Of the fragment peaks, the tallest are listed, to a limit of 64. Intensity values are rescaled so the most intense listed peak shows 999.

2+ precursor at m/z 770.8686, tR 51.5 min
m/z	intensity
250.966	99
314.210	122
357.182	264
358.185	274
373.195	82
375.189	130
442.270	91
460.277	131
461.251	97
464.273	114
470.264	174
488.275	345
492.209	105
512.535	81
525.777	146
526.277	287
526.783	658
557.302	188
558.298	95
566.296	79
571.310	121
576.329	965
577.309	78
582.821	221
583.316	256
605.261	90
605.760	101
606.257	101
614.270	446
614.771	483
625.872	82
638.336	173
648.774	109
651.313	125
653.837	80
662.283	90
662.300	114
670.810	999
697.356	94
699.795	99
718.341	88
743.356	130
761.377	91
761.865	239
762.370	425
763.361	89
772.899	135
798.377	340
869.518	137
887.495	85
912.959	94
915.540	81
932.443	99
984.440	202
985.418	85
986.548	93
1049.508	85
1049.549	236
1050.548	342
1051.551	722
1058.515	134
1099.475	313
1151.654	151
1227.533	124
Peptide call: SLLQDGEFTM(ox)DLR
Match probability: 99%
Mods: oxidation on M10 | Calculated mass: 1539.7239 Da | Precursor mass error: -0.8 ppm | Intensity explained: 38% | Bonds covered: 6 of 12 | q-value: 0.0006 | Cleavage: one end was not made by the enzyme | Order not fixed by the main ion series: S1-L2, G6-E7, T9-R13
Peak assignments: 314.210 (b3), 442.270 (b4), 470.264 (int LLQD), 557.302 (b5), 605.261 (y10-H2O++), 605.760 (y10-NH3++), 606.257 (y10-NH3++ isotope), 614.270 (y10++), 614.771 (y10++ isotope), 651.313 (y5), 662.300 (y11-NH3++), 670.810 (y11++), 718.341 (y12-H2O++), 743.356 (b7), 761.865 (parent-H2O++), 762.370 (parent-NH3++), 798.377 (y6), 984.440 (y8), 1099.475 (y9), 1227.533 (y10)

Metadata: Source organism: Bos taurus. Proteolysis: trypsin. The peptides were measured on timsTOF Pro.